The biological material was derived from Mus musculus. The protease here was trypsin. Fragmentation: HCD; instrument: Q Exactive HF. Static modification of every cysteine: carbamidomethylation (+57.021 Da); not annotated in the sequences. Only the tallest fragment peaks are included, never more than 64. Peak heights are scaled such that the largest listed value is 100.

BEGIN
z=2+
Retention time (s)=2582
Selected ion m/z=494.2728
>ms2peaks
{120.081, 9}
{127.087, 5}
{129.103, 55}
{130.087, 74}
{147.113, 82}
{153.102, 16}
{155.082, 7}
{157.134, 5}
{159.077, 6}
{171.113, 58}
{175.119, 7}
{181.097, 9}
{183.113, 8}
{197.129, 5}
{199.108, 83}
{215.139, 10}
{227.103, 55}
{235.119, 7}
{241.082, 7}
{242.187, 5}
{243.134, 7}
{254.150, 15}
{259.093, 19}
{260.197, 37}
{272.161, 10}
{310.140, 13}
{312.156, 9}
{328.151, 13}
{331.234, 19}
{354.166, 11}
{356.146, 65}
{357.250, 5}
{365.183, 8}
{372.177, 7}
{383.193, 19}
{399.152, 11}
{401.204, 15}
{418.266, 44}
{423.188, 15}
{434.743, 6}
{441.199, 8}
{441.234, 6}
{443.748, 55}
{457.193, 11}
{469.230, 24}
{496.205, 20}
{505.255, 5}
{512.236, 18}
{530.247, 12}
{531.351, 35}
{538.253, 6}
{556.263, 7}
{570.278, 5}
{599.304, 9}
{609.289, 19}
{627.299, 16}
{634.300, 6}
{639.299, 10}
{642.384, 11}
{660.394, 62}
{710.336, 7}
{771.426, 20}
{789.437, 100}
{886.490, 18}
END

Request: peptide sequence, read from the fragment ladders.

The precursor is at m/z 494.2728, its charge is 2+, and its neutral mass is 986.531 Da.

Here is the y series, read from the C-terminus and starting from water plus a proton (19.018):
y1 147.113: +128.095 = K
y2 260.197: +113.084 = L/I
y3 331.234: +71.037 = A
y4 418.266: +87.032 = S
y5 531.351: +113.085 = L/I
y6 660.394: +129.043 = E
y7 789.437: +129.043 = E
y8 886.490: +97.053 = P
From the end of the y ladder to the whole peptide (MH+): 101.05 = T

b ladder, starting at 1.007 for a proton, read from the N-terminus:
b2 199.108: +198.101 = possibly P + T (order not shown)
b3 328.151: +129.043 = E
b4 457.193: +129.042 = E
b5 570.278: +113.085 = L/I

We match the spectrum to TPEELSAIK, calculated mass 986.528 Da. The steps do not tell L from I, so the letters chosen there are not shown by the ladders.

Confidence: near certain
Peaks accounted for: y1 (147.113), y2 (260.197), y3 (331.234), y4 (418.266), y5 (531.351), y6 (660.394), y7 (789.437), y8 (886.490), y8(2+) (443.748), b2 (199.108), b3 (328.151), b4 (457.193), b5 (570.278), y1-H2O (129.103), y1-NH3 (130.087), y2-H2O (242.187), y6-H2O (642.384), y7-H2O (771.426), y8-H2O(2+) (434.743), b2-H2O (181.097), b3-H2O (310.140), b6-H2O (639.299), b7-H2O (710.336), a2 (171.113), internal SA (159.077), internal EL-CO (215.139), internal PE (227.103), internal EE-H2O (241.082), internal EL (243.134), internal LSA-H2O (254.150), internal EE (259.093), internal LSA (272.161), internal EEL-H2O (354.166), internal PEE (356.146), internal EEL (372.177), internal ELSA (401.204), internal PEEL (469.230), internal PEELS (556.263), internal PEELSA (627.299)